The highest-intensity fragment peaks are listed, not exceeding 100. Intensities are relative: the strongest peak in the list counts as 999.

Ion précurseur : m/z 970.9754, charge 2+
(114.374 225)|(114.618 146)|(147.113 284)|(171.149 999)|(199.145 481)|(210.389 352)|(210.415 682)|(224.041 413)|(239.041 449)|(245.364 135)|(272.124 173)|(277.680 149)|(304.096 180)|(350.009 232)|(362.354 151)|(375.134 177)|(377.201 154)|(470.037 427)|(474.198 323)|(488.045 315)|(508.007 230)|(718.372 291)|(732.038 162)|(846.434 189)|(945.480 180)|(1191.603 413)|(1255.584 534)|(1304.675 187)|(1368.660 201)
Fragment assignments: {"147.113": "y1", "377.201": "y3", "718.372": "y6", "846.434": "y7", "1255.584": "y10", "1368.660": "y11", "199.145": "b2", "1191.603": "y10-CH4SO", "1304.675": "y11-CH4SO", "171.149": "a2", "272.124": "int. VGD", "304.096": "int. GDM", "375.134": "int. GDMA"}
Match: VVGDMALYM[+15.9949]VQNNLTEK
Confidence: very likely
Molecular formula: C83H137N21O28S2
Mass error: -1.1 ppm
Bond coverage: 7 of 16
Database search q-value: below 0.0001
Protein: Pyruvate carboxylase (pyc, Q9KWU4)
Protein positions: 881-897
Species: Bacillus subtilis
Measured neutral mass: 1939.936 Da
Stretches of unproven order: G3-A6, Y8-V10, N12-L14, T15-E16

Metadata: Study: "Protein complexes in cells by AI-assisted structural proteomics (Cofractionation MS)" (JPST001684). The sample was prepared from Bacillus subtilis subsp. subtilis str. 168. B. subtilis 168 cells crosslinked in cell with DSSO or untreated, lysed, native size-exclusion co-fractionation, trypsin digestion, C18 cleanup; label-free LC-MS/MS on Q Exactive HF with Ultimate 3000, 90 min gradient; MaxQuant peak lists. The sample: strain: 168. The peptides come from proteins digested with trypsin.